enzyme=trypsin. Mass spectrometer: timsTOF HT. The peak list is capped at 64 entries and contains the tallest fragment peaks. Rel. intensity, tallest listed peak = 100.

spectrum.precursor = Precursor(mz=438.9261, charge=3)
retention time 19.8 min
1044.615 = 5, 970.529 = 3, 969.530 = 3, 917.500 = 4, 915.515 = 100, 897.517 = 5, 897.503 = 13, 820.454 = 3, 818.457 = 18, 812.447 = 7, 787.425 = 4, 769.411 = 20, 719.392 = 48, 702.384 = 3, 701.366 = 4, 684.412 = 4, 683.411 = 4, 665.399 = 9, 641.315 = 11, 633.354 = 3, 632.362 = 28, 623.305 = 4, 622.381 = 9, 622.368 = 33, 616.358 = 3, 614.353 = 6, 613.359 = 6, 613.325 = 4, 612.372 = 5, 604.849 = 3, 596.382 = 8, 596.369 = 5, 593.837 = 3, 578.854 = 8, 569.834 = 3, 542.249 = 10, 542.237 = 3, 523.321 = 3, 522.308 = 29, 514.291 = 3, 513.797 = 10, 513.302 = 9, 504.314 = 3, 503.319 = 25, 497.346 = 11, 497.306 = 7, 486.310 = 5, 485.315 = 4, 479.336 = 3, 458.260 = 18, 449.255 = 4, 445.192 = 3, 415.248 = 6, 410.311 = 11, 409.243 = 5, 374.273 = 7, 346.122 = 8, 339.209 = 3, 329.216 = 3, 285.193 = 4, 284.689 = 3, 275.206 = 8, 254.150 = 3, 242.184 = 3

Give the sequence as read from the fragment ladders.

For the precursor at m/z 438.9261 in charge state 3+, the neutral mass is 1313.756 Da.

Stepping through the y ions from the C-terminus, beginning from water plus a proton (19.018):
y2 275.206: +256.188 = possibly K + K
y3 374.273: +99.067 = V
y4 503.319: +129.046 = E
y5 632.362: +129.043 = E
y6 719.392: +87.030 = S
y7 818.457: +99.065 = V
y8 915.515: +97.058 = P
MH+ minus the last y ion: 399.25 = residues not identified by this step

From a start of one proton (1.007), the b ions read from the N-terminal end:
b ion 497.306: +496.299 = residues not identified by this step
b ion 596.382: +99.076 = V
b ion 683.411: +87.029 = S
b ion 812.447: +129.036 = E

Result: <399.25>PVSEEV<256.188>, incomplete where a mass is shown.

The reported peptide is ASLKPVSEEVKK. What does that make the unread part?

399.25 = ASLK (calculated 399.248)
256.188 = KK (calculated 256.190)
Whole peptide: calculated 1313.755 Da, measured 1313.756.

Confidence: 99%
Ions assigned: int. LK 242.184 | b3-H2O 254.150 | y2 275.206 | int. SLK 329.216 | int. SEE 346.122 | y3 374.273 | y11³⁺ 415.248 | int. VSEE 445.192 | y8-H2O²⁺ 449.255 | y8²⁺ 458.260 | y4-H2O 485.315 | b5 497.306 | y4 503.319 | y9-H2O²⁺ 513.302 | y9-NH3²⁺ 513.797 | y9²⁺ 522.308 | int. PVSEE 542.249 | y10-H2O²⁺ 569.834 | y10²⁺ 578.854 | b6 596.382 | y11-H2O²⁺ 613.359 | y5-H2O 614.353 | y11²⁺ 622.368 | y5 632.362 | int. PVSEEV 641.315 | b7-H2O 665.399 | b7 683.411 | y6 719.392 | b8 812.447 | y7 818.457 | y8-H2O 897.503 | y8 915.515